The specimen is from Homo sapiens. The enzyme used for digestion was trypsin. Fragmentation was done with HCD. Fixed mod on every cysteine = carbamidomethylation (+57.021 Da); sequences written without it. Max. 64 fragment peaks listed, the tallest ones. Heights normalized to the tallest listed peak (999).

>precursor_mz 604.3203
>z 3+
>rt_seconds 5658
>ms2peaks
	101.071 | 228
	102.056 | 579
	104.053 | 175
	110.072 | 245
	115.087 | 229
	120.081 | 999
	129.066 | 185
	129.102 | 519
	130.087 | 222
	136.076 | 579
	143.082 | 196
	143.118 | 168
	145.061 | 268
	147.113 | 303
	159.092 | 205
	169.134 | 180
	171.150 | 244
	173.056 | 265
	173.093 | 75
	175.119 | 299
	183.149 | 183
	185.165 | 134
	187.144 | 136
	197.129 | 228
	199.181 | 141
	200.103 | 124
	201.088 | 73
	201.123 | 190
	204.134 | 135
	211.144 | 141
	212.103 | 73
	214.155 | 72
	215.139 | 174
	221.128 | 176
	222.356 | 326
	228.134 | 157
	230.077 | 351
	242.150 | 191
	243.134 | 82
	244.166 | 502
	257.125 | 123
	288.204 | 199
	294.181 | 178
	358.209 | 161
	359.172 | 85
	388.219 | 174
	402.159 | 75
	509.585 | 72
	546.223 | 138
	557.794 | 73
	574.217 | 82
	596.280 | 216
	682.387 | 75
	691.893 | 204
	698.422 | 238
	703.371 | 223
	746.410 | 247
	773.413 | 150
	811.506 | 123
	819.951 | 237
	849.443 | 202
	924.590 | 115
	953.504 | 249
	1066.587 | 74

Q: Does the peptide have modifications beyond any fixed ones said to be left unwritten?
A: Yes. To report: carbamylation on the N-terminus.

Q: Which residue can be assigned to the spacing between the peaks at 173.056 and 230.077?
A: The match is glycine (G): gap 57.021, residue mass 57.021.

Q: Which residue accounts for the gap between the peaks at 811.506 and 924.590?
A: A residue mass of 113.084, that of leucine or isoleucine (L/I), matches the observed gap of 113.084.

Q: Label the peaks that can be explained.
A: 147.113 y(1) | 244.166 y(2) | 358.209 y(3) | 698.422 y(6) | 811.506 y(7) | 924.590 y(8) | 691.893 y(12)++ | 819.951 y(15)++ | 173.056 b(1) | 230.077 b(2) | 129.102 y(1)-H2O | 130.087 y(1)-NH3 | 145.061 a(1) | 257.125 internal GAQ | 101.071 Q immonium | 102.056 E immonium | 110.072 H immonium | 120.081 F immonium

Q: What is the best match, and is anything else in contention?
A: [+43.0058]-EGAQFSSHLINLLNPK, very high

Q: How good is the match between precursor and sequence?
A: Since the calculated m/z is 604.3197, the error works out to +1.0 ppm.

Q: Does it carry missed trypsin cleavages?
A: No missed sites.

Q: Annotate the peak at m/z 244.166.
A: The signal at m/z 244.166 is annotated y(2): the last 2 residues (PK), charge 1+.

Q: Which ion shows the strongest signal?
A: What appears at m/z 120.081 is F immonium, namely the immonium ion of phenylalanine.